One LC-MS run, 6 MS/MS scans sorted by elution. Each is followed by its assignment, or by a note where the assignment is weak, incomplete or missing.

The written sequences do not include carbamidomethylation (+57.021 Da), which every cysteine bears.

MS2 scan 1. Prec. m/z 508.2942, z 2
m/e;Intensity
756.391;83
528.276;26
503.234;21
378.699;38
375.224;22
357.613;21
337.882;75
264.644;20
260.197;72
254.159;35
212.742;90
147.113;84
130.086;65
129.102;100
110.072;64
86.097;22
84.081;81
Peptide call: RPHHIDLK
Reliability: 90%
Neutral mass: 1014.574 Da
Ion assignments:
84.08	imm K-NH3
86.10	imm L/I
110.07	imm H
129.10	y1-H2O
130.09	y1-NH3
147.11	y1
254.16	b2
260.20	y2
264.64	b4++
375.22	y3
378.70	b6++
503.23	int(HHID)
528.28	b4
756.39	b6

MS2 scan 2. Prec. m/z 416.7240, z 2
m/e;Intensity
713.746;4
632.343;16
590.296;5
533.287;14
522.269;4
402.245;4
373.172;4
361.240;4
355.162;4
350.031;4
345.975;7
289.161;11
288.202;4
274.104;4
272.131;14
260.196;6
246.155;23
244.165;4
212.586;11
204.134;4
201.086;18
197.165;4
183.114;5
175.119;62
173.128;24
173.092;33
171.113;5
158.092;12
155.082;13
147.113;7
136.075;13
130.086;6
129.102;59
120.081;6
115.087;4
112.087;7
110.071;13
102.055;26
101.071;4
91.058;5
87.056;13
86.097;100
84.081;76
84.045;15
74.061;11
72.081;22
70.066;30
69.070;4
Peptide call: EAVMLNR
Reliability: 70%
Runners-up: another sequence or form (confidence 30%)
Neutral mass: 831.433 Da
Ion assignments:
72.08	imm V
84.05	imm E-H2O
86.10	imm L/I
87.06	imm N
102.06	a1
112.09	imm R-NH3
158.09	y1-NH3
171.11	int(AV)
173.09	a2
175.12	y1
201.09	b2
272.13	y2-NH3
289.16	y2
402.25	y3
533.29	y4

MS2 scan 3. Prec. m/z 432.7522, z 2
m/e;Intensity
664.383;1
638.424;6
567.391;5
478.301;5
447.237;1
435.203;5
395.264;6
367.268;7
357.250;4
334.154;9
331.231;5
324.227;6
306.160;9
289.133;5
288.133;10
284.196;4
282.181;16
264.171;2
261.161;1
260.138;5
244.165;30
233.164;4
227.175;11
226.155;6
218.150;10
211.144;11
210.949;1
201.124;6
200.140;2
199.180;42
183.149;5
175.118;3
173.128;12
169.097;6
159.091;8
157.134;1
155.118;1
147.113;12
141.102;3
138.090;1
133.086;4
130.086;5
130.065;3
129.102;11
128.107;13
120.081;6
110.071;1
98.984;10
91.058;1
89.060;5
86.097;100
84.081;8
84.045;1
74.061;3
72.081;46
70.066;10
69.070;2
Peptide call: VTWFIAK
Reliability: 85%
Runners-up: another sequence or form (confidence 15%)
Neutral mass: 863.490 Da
Ion assignments:
72.08	imm V
74.06	imm T
84.08	imm K-NH3
86.10	imm L/I
120.08	imm F
129.10	y1-H2O
130.09	y1-NH3
147.11	y1
159.09	imm W
173.13	a2
200.14	y2-H2O
201.12	b2
218.15	y2
233.16	int(FI-CO)
260.14	int(TW-CO)
261.16	int(FI)
288.13	int(TW)
306.16	int(WF-CO)
331.23	y3
334.15	int(WF)
435.20	int(TWF)
447.24	int(WFI)
478.30	y4
664.38	y5

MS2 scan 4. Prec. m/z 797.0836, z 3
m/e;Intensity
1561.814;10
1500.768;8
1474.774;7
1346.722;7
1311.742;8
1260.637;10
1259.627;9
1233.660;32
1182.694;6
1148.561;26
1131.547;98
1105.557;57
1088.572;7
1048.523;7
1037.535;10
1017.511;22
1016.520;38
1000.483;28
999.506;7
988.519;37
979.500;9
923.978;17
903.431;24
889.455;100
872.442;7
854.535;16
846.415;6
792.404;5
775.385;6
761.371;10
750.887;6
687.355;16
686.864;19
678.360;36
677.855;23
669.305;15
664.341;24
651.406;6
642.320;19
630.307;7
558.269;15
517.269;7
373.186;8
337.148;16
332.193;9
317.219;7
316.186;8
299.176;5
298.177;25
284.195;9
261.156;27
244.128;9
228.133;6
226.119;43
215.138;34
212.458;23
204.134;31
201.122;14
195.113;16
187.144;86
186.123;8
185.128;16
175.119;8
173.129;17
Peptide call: unknown
Neutral mass: 2388.229 Da

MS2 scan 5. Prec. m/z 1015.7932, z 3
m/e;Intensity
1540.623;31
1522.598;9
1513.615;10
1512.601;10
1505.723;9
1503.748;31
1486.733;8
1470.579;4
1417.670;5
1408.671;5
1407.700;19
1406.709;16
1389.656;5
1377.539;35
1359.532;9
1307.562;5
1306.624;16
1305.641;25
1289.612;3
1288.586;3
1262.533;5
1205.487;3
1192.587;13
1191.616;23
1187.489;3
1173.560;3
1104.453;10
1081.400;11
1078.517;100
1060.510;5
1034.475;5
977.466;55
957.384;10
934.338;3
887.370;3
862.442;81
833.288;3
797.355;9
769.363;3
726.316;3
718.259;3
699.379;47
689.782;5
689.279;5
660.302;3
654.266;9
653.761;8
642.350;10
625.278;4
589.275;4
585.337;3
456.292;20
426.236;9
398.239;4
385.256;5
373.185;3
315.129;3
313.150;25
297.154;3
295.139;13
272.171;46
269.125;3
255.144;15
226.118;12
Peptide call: no confident match
Neutral mass: 3044.358 Da

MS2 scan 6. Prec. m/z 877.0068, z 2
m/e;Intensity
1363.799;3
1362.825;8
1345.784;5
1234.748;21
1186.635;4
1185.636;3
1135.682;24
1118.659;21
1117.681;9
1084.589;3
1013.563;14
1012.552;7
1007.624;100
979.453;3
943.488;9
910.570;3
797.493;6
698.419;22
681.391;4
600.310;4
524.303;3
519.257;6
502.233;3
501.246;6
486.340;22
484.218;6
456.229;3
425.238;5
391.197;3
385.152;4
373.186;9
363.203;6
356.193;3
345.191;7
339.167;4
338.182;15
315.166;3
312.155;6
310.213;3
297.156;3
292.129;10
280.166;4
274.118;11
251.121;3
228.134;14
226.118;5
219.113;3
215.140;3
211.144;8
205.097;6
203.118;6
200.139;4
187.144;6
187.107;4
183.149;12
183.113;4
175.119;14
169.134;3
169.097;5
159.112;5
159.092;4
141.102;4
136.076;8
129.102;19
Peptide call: FGSVQLQPVVPDVIVR
Reliability: 98%
Neutral mass: 1751.999 Da
Ion assignments:
175.12	y1
205.10	b2
274.12	b3-H2O
292.13	b3
297.16	int(SVQ-H2O)
312.16	int(VPD)
315.17	int(SVQ)
363.20	a4
373.19	b4-H2O
391.20	b4
425.24	int(PDVI)
486.34	y4
501.25	b5-H2O
502.23	b5-NH3
519.26	b5
681.39	y6-NH3
698.42	y6
797.49	y7
1234.75	y11
1345.78	y12-NH3

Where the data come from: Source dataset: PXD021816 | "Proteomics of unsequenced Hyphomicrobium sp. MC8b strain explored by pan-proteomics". The sample originates from Hyphomicrobium sp. MC8b. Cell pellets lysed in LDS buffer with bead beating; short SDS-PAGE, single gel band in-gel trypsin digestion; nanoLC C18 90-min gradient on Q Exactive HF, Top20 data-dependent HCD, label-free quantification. Experimental condition: strain: MC8b; material: cells; medium: mineral minimal medium; time: exponential phase; genome: PRJEB40967. The protein sample was treated with trypsin for digestion. The peptides were measured on Q Exactive HF.